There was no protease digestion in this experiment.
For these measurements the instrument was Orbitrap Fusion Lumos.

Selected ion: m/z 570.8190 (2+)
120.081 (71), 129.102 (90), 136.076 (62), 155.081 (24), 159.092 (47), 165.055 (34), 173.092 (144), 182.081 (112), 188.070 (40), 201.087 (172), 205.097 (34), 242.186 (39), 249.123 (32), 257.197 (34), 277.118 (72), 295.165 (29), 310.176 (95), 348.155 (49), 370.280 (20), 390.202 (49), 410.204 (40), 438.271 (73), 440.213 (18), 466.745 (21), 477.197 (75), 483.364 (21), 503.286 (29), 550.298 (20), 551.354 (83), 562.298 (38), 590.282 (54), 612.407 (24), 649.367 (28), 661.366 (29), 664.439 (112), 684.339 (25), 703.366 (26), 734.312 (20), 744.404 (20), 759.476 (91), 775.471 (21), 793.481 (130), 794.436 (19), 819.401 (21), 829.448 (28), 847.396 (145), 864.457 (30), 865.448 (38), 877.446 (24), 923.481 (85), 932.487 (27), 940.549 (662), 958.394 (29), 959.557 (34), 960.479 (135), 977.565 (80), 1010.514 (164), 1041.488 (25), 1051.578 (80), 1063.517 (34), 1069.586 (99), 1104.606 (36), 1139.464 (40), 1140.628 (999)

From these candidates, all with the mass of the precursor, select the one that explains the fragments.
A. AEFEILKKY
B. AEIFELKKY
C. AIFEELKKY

A. Matching the b and y ions to the spectrum gives 14 for A, 10 for B and 8 for C.

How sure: firm, 99%
Ions assigned: 120.081 is imm(F), 136.076 is imm(Y), 173.092 is a2, 182.081 is y1, 201.087 is b2, 242.186 is internal LK, 249.123 is internal EF-CO, 257.197 is internal KK, 277.118 is internal EF, 310.176 is y2, 348.155 is b3, 370.280 is internal LKK, 390.202 is internal FEI, 438.271 is y3, 477.197 is b4, 483.364 is internal ILKK, 503.286 is internal FEIL, 551.354 is y4, 590.282 is b5, 664.439 is y5, 703.366 is b6, 775.471 is y6-H2O, 793.481 is y6, 940.549 is y7, 959.557 is b8, 1051.578 is y8-H2O, 1069.586 is y8, 1140.628 is precursor